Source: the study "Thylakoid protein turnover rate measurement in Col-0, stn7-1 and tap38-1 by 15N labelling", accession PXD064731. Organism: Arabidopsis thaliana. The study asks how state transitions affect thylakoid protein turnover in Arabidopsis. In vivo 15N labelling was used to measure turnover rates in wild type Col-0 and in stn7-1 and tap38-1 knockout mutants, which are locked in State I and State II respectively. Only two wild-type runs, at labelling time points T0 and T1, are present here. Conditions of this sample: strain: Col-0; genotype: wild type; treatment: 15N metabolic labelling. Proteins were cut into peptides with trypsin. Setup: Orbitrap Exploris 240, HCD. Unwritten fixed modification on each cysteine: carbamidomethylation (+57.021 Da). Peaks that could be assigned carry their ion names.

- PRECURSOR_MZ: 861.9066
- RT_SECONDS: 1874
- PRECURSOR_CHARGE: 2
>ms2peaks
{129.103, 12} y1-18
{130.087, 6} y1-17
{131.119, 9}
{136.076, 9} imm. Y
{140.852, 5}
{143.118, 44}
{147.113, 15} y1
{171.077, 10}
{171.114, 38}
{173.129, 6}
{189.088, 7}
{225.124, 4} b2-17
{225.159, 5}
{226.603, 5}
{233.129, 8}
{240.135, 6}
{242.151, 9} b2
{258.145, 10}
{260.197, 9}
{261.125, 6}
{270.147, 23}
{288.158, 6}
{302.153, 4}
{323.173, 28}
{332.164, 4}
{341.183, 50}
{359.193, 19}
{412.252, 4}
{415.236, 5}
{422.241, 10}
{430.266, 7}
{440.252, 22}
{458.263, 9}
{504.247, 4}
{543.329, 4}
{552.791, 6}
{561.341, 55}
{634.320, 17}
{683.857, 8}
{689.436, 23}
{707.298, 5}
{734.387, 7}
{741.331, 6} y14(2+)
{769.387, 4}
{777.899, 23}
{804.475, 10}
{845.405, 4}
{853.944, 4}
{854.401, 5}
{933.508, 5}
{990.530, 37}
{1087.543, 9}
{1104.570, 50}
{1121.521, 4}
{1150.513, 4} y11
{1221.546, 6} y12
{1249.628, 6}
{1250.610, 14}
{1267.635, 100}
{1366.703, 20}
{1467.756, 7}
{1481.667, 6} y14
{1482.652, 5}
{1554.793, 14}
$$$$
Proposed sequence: LQPYAEDGSAVNMEAK, 0.90
Monoisotopic mass: 1721.7931 Da
Precursor mass error: +3.2 ppm
Share of listed intensity explained: 9%
Bond coverage: 4 of 15
Residues the ladder does not order: L1-Q2, P3-Y4, E6-A15